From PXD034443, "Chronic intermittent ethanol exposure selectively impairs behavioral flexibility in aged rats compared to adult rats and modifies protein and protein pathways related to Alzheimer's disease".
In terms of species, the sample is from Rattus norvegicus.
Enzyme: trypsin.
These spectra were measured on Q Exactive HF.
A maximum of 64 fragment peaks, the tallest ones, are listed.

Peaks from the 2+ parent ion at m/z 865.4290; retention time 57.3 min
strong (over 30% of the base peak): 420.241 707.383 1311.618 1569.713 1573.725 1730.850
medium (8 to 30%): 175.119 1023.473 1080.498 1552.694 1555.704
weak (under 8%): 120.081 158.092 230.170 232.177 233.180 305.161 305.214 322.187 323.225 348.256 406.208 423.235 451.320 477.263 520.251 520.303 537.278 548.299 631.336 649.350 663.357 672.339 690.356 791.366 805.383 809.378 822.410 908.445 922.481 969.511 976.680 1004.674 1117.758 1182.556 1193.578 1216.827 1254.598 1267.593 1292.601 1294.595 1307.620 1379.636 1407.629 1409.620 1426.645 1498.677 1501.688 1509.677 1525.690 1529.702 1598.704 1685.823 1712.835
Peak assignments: y1+ (175.119), y2+ (322.187), y3+ (423.235), y4+ (537.278), y6+ (707.383), y7+ (822.410), y10+ (1182.556), b1+ (420.241), b2+ (477.263), b3+ (548.299), b4+ (649.350), b5+ (809.378), b6+ (908.445), b7+ (1023.473), b8+ (1080.498), b9+ (1193.578), b10+ (1307.620), y1-NH3+ (158.092), y2-NH3+ (305.161), y3-NH3+ (406.208), y4-NH3+ (520.251), y6-NH3+ (690.356), y7-NH3+ (805.383), y12-H2O+ (1292.601), b4-H2O+ (631.336), b5-H2O+ (791.366), a3+ (520.303), imm(F) (120.081), intact tag (305.214)
Best candidate: [+304.2071]-N[+0.9840]GATC[+57.0215]VDGLNTFR (near certain)
PTMs: a TMTpro tag on the N-terminus, deamidation on N1 and carbamidomethylation on C5; Elemental formula: C66[13C]7H117N19[15N]2O25S; Calculated mass: 1728.8426 Da; Intensity explained: 36%; Cleavages seen: 12 of 12; Order not shown by the fragments: none